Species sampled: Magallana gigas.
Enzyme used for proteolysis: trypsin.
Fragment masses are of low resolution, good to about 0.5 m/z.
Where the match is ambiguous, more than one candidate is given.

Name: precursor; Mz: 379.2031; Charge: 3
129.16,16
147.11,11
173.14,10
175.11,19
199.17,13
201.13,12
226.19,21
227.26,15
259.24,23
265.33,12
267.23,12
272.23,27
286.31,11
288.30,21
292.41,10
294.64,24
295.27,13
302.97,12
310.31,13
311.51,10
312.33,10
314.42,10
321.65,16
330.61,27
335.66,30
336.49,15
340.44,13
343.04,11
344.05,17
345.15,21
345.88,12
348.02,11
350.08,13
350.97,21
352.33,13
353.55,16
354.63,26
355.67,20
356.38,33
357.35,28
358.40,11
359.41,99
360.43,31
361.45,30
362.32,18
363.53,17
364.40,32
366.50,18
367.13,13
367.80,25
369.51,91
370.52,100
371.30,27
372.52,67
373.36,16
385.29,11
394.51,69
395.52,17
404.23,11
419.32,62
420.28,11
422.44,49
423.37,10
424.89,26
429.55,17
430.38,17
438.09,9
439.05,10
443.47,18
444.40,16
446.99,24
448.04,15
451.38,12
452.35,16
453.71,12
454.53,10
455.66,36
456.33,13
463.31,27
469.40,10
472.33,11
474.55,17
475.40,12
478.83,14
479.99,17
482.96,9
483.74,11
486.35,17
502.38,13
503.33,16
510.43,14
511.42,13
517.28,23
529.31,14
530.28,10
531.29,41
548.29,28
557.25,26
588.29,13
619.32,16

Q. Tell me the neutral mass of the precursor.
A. The value is 1134.587 Da, the product of (m/z − 1.00728) and 3.

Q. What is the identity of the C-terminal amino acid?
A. Arginine, R.

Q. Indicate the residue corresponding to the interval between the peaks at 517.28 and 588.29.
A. Observed difference: 71.01. Matching residue: alanine (A). Residue mass: 71.04.

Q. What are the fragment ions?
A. 175.11 is y1 +R, 288.30 is y2 +L, 419.32 is y3 +M, 548.29 is y4 +E, 619.32 is y5 +A, 310.31 is y5^2, 455.66 is y7^2 +YQ, 226.19 is b2 +KP, 517.28 is b4 +YQ, 588.29 is b5 +A, 359.41 is b6^2 +E, 424.89 is b7^2 +M, 420.28 is y3 isotope

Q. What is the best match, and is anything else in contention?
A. KPYQAEMLR
Estimated confidence: 0.99